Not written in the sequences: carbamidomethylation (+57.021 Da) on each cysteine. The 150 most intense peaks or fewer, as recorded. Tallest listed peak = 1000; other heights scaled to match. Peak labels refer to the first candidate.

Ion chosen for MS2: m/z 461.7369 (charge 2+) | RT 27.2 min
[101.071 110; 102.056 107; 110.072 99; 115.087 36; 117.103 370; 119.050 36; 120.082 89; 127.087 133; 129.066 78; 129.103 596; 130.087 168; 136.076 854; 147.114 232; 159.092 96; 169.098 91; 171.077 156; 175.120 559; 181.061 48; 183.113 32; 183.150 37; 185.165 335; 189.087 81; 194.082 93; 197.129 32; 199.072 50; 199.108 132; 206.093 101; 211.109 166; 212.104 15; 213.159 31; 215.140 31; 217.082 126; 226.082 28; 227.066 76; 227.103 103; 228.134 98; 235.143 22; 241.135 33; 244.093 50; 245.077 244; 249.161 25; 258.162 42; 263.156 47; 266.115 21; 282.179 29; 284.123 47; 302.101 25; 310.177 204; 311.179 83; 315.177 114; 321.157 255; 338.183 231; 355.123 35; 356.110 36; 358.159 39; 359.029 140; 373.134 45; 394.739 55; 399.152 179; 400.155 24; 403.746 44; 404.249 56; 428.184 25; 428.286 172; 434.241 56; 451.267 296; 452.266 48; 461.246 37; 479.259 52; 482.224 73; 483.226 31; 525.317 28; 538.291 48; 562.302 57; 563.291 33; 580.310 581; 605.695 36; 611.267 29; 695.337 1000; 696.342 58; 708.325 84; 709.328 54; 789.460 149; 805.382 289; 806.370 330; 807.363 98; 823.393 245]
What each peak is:
ion	m/z
y5	695.337
immonium Y	136.076
y4	580.310
y1	175.120
y6-17	806.370
y3	451.267
y6-18	805.382
y2-17	321.157
y6	823.393
DE internal	245.077
y2	338.183
b2-17	211.109
DE-28 internal	217.082
immonium Q	101.071
immonium E	102.056
b2	228.134
DE-18 internal	227.066
y5 isotope	696.342
y4-18	562.302
y3-17	434.241
QD internal	244.093
y3 isotope	452.266
QDE internal	373.134
DEL internal	358.159
QDE-18 internal	355.123
Peptide: VQDELYR, probability 0.99
Monoisotopic mass: 921.4556 Da | Error: +4.0 ppm | Matched intensity: 52% | Protein: Ankyrin repeat protein (HMPREF9195_01751, A0AA87NRF4) | Measured neutral mass: 921.459 Da

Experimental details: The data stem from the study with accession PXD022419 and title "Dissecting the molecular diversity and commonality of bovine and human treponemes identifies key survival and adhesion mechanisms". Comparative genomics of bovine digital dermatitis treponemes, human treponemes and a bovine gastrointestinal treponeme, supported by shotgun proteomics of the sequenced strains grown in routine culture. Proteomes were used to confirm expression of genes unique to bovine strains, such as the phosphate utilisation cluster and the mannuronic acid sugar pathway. Experimental condition: material: cell pellet. Digest: trypsin. Instrument | Q Exactive.